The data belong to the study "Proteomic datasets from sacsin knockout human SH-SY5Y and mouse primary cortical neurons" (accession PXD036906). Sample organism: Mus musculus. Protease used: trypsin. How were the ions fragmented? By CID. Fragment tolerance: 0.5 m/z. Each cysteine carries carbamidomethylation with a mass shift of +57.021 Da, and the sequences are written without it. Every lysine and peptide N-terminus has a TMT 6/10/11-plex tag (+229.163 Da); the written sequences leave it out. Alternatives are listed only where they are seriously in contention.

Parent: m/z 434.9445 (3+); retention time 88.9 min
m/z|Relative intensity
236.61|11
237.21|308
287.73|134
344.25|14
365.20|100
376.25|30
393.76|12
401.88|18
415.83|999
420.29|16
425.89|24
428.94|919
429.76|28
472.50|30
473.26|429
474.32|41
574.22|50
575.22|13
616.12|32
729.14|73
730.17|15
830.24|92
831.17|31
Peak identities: 376.25 [y1 +K], 473.26 [y2 +P], 237.21 [y2²⁺], 574.22 [y3 +T], 287.73 [y3²⁺], 616.12 [b3 +TWV], 729.14 [b4 +L], 365.20 [b4²⁺], 830.24 [b5 +T], 415.83 [b5²⁺], 428.94 [prec-H2O³⁺], 474.32 [y2 iso1], 575.22 [y3 iso1], 730.17 [b4 iso1], 831.17 [b5 iso1]
Suggested sequence: TWVLTPK
Conf.: firm
Lower-ranked matches: nothing close
Theoretical neutral mass: 1301.8113 Da; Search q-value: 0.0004; Protein's organism: Mus musculus